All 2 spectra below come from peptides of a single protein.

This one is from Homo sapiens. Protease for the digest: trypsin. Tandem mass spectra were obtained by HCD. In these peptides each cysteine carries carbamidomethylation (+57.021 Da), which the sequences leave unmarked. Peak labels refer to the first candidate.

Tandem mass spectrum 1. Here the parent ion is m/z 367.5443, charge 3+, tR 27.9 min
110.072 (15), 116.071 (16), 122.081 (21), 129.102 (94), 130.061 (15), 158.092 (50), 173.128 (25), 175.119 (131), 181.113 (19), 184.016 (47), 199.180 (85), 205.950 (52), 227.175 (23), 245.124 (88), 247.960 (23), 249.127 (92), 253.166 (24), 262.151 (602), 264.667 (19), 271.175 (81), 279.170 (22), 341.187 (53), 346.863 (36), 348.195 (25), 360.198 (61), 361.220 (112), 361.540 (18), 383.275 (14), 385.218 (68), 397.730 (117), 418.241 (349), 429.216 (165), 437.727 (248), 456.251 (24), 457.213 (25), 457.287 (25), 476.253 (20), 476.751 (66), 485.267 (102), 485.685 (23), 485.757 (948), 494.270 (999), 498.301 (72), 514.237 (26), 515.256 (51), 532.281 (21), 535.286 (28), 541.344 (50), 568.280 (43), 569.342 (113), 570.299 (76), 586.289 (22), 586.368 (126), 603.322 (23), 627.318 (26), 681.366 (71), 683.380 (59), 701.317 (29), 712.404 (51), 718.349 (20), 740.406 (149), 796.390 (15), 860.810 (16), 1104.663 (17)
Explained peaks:
y1-NH3+: 158.092
y1+: 175.119
y3++: 181.113
a2+: 199.180
b2+: 227.175
y2-NH3+: 245.124
y2+: 262.151
y3+: 361.220
precursor-H2O+++: 361.540
b3+: 383.275
int(LRD): 385.218
y4+: 418.241
y8-NH3++: 429.216
y8++: 437.727
int(RDAN): 457.213
y9-H2O++: 485.267
y9-NH3++: 485.757
y9++: 494.270
b4+: 498.301
y5-NH3+: 515.256
y5+: 532.281
a5+: 541.344
b5+: 569.342
y6-NH3+: 586.289
y6+: 603.322
b6+: 683.380
y7-NH3+: 701.317
y7+: 718.349
b7+: 740.406
ID: ILRDANGVSR
Confidence: secure

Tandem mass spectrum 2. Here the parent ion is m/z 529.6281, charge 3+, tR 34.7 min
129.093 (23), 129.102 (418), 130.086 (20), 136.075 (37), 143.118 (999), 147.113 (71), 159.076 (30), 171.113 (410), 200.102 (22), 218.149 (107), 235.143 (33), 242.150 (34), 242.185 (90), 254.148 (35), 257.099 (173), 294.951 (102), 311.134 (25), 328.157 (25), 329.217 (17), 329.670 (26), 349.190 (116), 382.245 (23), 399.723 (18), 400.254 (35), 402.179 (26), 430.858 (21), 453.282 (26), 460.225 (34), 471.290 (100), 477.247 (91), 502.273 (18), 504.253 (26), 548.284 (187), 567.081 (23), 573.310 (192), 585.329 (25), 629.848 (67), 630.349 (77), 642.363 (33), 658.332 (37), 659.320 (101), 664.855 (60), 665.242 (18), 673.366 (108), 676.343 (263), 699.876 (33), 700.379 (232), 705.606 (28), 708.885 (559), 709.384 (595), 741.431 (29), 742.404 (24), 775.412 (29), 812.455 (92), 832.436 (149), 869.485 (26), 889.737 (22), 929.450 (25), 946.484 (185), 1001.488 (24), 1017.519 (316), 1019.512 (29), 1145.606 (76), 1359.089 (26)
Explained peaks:
y1-H2O+: 129.102
y1-NH3+: 130.086
a2+: 143.118
y1+: 147.113
int(AS): 159.076
b2+: 171.113
int(QA): 200.102
y2+: 218.149
b3+: 242.150
int(LK): 242.185
int(SLK): 329.217
y3+: 349.190
int(ASLK): 400.254
int(AQMA): 402.179
y4-NH3+: 460.225
y4+: 477.247
y5+: 548.284
y11++: 573.310
y12++: 629.848
y12++ M+1: 630.349
y6-NH3+: 659.320
y13-NH3++: 664.855
y13++: 673.366
y6+: 676.343
y14-H2O++: 699.876
y14-NH3++: 700.379
y14++: 708.885
y14++ M+1: 709.384
y7+: 775.412
b9+: 812.455
y8+: 832.436
y9-NH3+: 929.450
y9+: 946.484
y10+: 1017.519
y11+: 1145.606
ID: AVASLKANGVQAQMAK
Confidence: secure

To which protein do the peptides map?
RNA-binding motif, single-stranded-interacting protein 3 (RBMS3, Q6XE24).

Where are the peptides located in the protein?
AVASLKANGVQAQMAK (118-133), ILRDANGVSR (171-180).

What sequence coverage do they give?
Residues covered: 26; residues in the protein: 437; coverage: 6%.